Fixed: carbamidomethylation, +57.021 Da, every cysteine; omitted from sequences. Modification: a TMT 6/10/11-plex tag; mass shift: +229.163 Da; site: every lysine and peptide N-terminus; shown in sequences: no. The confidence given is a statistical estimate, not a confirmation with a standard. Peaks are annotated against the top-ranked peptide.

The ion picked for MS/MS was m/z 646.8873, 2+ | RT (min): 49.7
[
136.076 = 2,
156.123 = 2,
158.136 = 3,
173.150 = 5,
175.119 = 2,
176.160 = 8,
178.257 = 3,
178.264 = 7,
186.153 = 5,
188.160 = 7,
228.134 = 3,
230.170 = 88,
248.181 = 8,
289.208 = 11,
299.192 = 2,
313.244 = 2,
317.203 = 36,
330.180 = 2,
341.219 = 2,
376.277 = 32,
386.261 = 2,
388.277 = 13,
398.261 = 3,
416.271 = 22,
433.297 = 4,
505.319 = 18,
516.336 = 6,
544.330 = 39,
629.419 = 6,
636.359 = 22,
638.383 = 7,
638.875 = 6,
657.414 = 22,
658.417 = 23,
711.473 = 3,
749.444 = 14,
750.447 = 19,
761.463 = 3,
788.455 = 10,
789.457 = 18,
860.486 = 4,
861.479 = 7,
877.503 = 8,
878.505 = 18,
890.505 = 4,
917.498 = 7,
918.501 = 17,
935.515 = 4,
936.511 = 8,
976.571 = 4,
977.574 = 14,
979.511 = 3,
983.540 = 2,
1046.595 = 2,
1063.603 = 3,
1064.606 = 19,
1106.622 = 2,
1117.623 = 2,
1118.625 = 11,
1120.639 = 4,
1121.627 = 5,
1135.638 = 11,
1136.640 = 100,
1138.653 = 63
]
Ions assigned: tag ion at 230.170, a1+ at 289.208, b1+ at 317.203, int. VQL at 341.219, y1+ at 376.277, a2+ at 388.277, b2-H2O+ at 398.261, b2+ at 416.271, y2+ at 505.319, a3+ at 516.336, b3+ at 544.330, a4+ at 629.419, y3+ at 636.359, b4+ at 657.414, y4+ at 749.444, b5+ at 788.455, y5+ at 877.503, b6+ at 917.498, y6+ at 976.571
Assignment: SVQLMEK
How sure: confident
Modifications: only the fixed ones | Elemental formula: C51[13C]8H103N11[15N]2O16S | Share of listed intensity explained: 45% | Bond coverage: 6 of 6 | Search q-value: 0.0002 | Order not shown by the fragments: none

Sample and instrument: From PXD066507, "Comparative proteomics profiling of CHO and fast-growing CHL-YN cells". Source species: Cricetulus griseus. Conditions of this sample: tmt channels: CHO-K1-IgG cells, CHL-YN-IgG cells, lung tissue (triplicates); fraction: 12. The protease used was trypsin. Acquisition details: instrument Orbitrap Fusion Lumos, fragmentation HCD.